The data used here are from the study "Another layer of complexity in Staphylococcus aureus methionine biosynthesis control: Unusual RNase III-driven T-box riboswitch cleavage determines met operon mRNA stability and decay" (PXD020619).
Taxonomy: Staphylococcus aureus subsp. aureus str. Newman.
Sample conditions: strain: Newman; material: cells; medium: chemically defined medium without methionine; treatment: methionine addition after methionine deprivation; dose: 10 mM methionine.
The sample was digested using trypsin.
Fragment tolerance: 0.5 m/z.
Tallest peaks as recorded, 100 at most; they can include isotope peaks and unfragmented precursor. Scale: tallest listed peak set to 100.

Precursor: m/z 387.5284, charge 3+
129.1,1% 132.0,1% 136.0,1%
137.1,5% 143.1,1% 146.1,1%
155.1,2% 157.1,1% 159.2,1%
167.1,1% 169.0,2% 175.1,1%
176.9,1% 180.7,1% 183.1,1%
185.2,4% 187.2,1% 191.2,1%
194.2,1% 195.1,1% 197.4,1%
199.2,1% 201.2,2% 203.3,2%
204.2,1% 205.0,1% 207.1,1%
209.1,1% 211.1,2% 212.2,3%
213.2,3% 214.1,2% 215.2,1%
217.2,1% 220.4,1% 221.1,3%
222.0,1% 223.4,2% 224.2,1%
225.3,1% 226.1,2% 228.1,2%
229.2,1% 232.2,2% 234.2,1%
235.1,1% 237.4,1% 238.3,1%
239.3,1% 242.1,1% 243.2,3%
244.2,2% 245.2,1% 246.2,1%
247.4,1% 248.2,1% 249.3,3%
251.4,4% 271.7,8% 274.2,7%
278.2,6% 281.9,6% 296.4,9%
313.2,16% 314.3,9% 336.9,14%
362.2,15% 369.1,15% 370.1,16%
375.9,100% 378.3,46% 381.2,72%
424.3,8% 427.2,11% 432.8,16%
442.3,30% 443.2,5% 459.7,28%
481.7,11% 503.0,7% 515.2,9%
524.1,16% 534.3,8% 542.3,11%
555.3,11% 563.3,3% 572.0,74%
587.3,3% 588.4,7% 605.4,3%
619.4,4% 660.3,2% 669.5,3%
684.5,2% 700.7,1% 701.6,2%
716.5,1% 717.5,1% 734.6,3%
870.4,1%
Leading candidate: NQYYWDK[Label:13C(6)15N(2)]K[Label:13C(6)15N(2)]
How sure: very high
Modifications: a heavy SILAC label on K7 and a heavy SILAC label on K8; Precursor error: +0.1 ppm; Explained intensity: 11%; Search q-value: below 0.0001; Protein match: Uncharacterized protein (NWMN_0860, A0A0H3K7T7); Position in protein: 228-235; Species: Staphylococcus aureus; Measured neutral mass: 1159.563 Da
Assigned peaks: 459.7 [y6++] | 524.1 [y7++] | 369.1 [b5-H2O++ or y5-H2O++] | 274.2 [y2-NH3+] | 243.2 [b2+] | 155.1 [y1+] | 226.1 [b2-NH3+]